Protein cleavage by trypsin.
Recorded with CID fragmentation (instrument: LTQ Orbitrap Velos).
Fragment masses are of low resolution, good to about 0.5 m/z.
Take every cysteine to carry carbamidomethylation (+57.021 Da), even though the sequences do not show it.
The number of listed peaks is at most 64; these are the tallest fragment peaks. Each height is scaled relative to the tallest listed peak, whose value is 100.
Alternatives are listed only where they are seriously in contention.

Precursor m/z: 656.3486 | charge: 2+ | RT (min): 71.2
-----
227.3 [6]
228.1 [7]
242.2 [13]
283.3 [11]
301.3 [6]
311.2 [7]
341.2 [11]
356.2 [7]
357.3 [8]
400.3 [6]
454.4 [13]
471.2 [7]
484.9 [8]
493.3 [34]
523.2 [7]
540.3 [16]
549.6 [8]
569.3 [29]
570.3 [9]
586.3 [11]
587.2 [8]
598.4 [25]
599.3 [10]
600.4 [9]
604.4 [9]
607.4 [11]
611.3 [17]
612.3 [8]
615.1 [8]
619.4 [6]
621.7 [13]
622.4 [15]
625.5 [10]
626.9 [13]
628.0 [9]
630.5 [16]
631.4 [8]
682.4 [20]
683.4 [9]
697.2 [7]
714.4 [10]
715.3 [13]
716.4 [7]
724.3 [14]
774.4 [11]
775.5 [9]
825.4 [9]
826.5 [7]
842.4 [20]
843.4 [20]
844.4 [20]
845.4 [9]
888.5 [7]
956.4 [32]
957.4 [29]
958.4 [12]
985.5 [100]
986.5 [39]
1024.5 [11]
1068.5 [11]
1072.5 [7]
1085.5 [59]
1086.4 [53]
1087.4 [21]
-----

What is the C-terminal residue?
K = lysine.

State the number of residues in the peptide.
The peptide has 12 residues.

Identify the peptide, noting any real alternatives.
LLELEQDASSAK(+8.01) (99%)

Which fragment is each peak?
227.3 b2 | 356.2 b3 | 400.3 y4 | 471.2 y5 | 569.3 y6-NH3 | 586.3 y6 | 598.4 b5 | 599.3 b5 13C | 697.2 y7-NH3 | 714.4 y7 | 843.4 y8 | 956.4 y9 | 1068.5 b10-H2O or y10-NH3 | 1085.5 y10

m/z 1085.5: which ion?
m/z 1085.5: y10, the last 10 residues (ELEQDASSAK), charge 1+.

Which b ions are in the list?
b2, b3 and b5.

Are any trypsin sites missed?
No, none.